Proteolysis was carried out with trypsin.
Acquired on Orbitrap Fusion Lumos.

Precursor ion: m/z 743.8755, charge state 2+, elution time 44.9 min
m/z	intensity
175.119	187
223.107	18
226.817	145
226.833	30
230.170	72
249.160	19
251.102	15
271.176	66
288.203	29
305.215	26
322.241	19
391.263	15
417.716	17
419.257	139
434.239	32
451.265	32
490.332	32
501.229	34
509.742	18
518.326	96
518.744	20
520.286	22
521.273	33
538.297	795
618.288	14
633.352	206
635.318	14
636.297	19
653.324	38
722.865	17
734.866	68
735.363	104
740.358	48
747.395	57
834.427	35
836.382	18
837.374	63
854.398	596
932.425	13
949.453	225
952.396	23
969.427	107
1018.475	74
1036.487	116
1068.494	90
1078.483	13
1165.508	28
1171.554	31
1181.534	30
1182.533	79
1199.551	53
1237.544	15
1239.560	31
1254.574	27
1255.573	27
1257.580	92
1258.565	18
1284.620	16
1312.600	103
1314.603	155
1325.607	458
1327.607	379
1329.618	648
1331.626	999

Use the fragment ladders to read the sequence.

From precursor m/z 743.8755 and charge 2+, the neutral mass comes to 1485.736 Da.

Series: y; read from: C-terminus; start: water plus a proton (19.018):
y1 175.119: +156.101 = R
y2 288.203: +113.084 = L/I
y3 451.265: +163.062 = Y
y4 538.297: +87.032 = S
y5 653.324: +115.027 = D
y6 740.358: +87.034 = S
y7 854.398: +114.040 = N
y8 969.427: +115.029 = D
y9 1068.494: +99.067 = V
From the last y ion up to MH+: 418.25 = N with the terminal +304.21

We read the b series from the N-terminus, starting from a proton (1.007):
b1 419.257: +418.250 = N with the terminal +304.21
b2 518.326: +99.069 = V
b3 633.352: +115.026 = D
b4 747.395: +114.043 = N
b5 834.427: +87.032 = S
b6 949.453: +115.026 = D
b7 1036.487: +87.034 = S
b8 1199.551: +163.064 = Y
Gap between the last b ion and the whole peptide (MH+, less water): 269.18 = a gap that fits L/I + R (order open)

The peptide that matches is (tmtpro)-NVDNSDSYLR, with a calculated mass of 1485.738 Da. The ladders do not distinguish L from I.

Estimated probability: 0.99
Explained peaks: 538.297 y4, 854.398 y7, 949.453 b6, 633.352 b3, 175.119 y1, 419.257 b1, 1036.487 b7, 969.427 y8, 735.363 prec-NH3++, 518.326 b2, 1068.494 y9, 1018.475 b7-H2O, 734.866 prec-H2O++, 271.176 y2-NH3, 837.374 y7-NH3, 747.395 b4, 1199.551 b8, 740.358 y6, 653.324 y5, 834.427 b5, 521.273 y4-NH3, 451.265 y3, 434.239 y3-NH3, 490.332 a2, 1171.554 a8, 1181.534 b8-H2O, 288.203 y2, 305.215 cleaved tag, 952.396 y8-NH3, 520.286 y4-H2O, 636.297 y5-NH3, 836.382 y7-H2O, 223.107 int(SY-CO), 251.102 int(SY), 391.263 a1, 635.318 y5-H2O, 932.425 b6-NH3